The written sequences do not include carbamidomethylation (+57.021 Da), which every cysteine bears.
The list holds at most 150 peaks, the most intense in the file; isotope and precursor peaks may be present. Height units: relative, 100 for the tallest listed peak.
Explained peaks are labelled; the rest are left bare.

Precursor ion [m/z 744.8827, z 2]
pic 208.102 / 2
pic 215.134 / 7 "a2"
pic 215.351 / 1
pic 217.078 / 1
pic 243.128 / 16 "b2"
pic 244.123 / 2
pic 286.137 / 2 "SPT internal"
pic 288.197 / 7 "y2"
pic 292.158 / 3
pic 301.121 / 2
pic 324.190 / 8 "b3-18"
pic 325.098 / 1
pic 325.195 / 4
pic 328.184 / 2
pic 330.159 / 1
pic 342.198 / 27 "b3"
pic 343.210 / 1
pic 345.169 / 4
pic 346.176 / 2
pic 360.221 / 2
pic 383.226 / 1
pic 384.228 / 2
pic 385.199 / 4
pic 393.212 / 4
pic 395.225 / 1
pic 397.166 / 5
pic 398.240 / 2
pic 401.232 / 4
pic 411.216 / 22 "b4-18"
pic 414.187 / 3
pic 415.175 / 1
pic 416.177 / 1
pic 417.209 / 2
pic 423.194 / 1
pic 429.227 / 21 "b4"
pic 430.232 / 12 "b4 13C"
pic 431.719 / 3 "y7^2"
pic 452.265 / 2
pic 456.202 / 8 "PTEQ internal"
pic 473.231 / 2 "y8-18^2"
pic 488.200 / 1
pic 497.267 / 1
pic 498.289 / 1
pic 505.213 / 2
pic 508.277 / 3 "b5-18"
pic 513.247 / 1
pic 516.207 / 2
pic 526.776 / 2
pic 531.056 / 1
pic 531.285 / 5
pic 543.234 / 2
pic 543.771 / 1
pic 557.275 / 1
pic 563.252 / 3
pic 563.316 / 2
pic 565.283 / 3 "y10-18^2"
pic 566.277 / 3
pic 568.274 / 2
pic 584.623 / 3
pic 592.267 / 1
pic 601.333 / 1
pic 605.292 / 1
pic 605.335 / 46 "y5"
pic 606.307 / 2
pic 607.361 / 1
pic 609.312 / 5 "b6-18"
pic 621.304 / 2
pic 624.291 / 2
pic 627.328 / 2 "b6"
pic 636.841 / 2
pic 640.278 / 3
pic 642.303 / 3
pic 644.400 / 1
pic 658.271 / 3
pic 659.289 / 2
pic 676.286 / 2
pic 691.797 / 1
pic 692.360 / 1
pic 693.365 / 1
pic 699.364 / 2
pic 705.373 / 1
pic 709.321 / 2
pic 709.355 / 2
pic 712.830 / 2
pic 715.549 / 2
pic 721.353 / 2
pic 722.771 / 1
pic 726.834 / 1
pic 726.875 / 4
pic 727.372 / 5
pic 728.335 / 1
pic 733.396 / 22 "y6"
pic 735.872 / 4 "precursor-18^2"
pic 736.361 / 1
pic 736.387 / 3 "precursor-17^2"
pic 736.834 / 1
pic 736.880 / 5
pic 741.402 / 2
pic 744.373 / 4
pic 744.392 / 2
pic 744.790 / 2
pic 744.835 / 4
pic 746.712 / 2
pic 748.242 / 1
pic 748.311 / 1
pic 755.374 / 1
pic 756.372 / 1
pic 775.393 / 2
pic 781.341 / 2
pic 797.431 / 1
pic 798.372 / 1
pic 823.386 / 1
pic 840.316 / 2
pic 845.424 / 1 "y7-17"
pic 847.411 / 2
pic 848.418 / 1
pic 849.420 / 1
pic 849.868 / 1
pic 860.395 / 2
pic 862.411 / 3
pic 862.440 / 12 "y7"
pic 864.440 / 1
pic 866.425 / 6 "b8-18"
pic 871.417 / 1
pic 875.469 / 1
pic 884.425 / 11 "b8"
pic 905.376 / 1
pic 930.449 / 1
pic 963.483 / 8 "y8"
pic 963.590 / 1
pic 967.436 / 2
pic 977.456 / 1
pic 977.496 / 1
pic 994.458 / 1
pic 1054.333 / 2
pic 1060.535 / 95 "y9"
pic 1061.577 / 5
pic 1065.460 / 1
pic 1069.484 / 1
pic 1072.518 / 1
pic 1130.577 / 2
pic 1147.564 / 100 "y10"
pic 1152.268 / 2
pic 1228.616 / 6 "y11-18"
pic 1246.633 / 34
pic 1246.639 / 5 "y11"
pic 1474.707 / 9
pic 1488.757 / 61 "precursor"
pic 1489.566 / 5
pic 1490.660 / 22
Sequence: EIVSPTEQPGYIR
Confidence: very high, 99%
Runners-up: nothing close
PTMs: none | Intensity explained: 64% | Backbone bonds with an ion: 8 of 12 | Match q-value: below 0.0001 | Stretches of unproven order: E1-I2, P9-Y11, I12-R13

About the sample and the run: The digestion used trypsin.